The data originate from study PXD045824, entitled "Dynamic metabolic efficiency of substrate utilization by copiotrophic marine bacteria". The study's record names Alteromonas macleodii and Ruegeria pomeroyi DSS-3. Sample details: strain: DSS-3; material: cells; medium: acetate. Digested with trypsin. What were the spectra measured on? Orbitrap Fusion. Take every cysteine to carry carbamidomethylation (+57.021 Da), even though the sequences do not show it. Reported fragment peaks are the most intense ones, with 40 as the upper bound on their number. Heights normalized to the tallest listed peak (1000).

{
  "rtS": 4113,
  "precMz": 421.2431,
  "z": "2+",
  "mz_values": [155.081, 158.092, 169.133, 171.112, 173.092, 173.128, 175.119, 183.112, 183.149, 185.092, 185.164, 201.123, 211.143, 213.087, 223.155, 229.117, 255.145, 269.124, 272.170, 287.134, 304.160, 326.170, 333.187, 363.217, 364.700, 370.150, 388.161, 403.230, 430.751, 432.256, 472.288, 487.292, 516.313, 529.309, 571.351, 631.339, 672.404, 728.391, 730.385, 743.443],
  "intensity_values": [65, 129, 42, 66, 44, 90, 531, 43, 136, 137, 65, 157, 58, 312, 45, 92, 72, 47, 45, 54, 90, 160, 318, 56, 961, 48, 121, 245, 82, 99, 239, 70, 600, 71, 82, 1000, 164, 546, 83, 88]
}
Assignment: LPDLVER
Confidence: 99%
Mods: none
Intensity explained: 71%
Cleavages seen: 6 of 6
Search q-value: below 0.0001
Measured neutral mass: 840.472 Da
Stretches of unproven order: none
Fragment matches: 158.092 -> y1-NH3 | 175.119 -> y1 | 183.149 -> a2 | 185.092 -> internal PD-CO | 201.123 -> internal DL-CO | 211.143 -> b2 | 213.087 -> internal PD | 229.117 -> internal DL | 287.134 -> y2-NH3 | 304.160 -> y2 | 326.170 -> b3 | 364.700 -> y6++ | 403.230 -> y3 | 516.313 -> y4 | 631.339 -> y5 | 728.391 -> y6